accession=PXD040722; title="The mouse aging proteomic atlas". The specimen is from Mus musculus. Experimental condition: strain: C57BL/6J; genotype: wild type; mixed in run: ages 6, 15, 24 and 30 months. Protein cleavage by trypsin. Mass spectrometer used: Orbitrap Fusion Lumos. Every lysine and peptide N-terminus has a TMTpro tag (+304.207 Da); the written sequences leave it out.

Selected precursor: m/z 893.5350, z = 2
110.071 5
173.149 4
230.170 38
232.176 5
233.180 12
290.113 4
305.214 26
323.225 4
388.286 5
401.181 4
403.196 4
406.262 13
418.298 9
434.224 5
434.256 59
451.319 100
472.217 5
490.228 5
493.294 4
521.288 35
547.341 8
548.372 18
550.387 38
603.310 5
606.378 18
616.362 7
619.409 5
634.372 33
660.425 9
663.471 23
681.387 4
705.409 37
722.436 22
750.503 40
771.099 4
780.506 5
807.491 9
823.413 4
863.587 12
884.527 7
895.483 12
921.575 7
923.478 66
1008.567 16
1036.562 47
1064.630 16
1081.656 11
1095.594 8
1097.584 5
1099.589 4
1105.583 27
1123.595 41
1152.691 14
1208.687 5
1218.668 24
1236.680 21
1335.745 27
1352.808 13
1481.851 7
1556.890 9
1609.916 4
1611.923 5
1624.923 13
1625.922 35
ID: ESLAW[Dioxidation]LSLVK [0.90]
Modified residues: dioxidation on W5; Chemical formula: C70[13C]14H138N14[15N]4O23; Precursor mass error: +1.2 ppm; Matched intensity: 74%; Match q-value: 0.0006; Protein: Deoxyribose-phosphate aldolase (Dera, Q91YP3); Taxon: Mus musculus
Ions assigned:
* 451.32 = y1
* 550.39 = y2
* 663.47 = y3
* 750.50 = y4
* 863.59 = y5
* 1081.66 = y6
* 1152.69 = y7
* 1352.81 = y9
* 434.26 = b1
* 521.29 = b2
* 634.37 = b3
* 705.41 = b4
* 923.48 = b5
* 1036.56 = b6
* 1123.60 = b7
* 1236.68 = b8
* 1335.75 = b9
* 1064.63 = y6-NH3
* 616.36 = b3-H2O
* 1105.58 = b7-H2O
* 1218.67 = b8-H2O
* 406.26 = a1
* 493.29 = a2
* 606.38 = a3
* 895.48 = a5
* 1008.57 = a6
* 1095.59 = a7
* 1208.69 = a8
* 884.53 = prec-H2O++
* 290.11 = internal-AW[Dioxidation]
* 403.20 = internal-LAW[Dioxidation]
* 490.23 = internal-SLAW[Dioxidation]
* 305.21 = intact tag